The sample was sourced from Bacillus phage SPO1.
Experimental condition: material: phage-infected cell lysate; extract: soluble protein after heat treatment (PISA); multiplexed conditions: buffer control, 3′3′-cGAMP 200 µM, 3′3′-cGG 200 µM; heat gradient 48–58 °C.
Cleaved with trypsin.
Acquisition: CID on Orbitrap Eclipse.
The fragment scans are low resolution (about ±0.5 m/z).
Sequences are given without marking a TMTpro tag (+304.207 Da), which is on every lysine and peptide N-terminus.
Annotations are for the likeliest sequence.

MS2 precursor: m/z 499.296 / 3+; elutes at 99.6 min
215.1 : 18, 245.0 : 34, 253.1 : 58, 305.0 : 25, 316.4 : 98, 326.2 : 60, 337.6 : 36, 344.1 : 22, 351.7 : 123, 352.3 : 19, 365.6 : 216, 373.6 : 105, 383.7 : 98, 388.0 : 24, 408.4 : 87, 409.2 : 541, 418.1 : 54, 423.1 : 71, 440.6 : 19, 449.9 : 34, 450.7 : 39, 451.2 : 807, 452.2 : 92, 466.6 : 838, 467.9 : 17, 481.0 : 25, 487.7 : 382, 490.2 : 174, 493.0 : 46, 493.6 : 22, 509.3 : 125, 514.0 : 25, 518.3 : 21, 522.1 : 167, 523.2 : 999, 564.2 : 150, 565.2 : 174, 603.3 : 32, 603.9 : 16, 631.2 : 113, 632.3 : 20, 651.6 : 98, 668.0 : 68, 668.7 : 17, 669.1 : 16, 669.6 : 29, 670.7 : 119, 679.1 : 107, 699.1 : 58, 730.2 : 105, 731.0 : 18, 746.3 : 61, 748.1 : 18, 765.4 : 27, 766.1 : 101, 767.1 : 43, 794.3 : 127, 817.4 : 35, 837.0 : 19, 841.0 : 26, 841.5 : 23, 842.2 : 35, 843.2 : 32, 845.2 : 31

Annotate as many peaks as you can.
451.2,y1 +K
564.2,y2 +I
794.3,y4 +DD
418.1,b1 +L
565.2,b2 +F
351.7,b3^2 +H
817.4,b4 +D
409.2,b4^2
523.2,b6^2 +DI
466.6,b5^2 or y5^2
452.2,y1 isotope

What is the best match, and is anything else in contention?
  LFHDDIK (prob. 99%)

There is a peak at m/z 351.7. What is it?
m/z 351.7 = b3^2; the first 3 residues (LFH), charge 2+.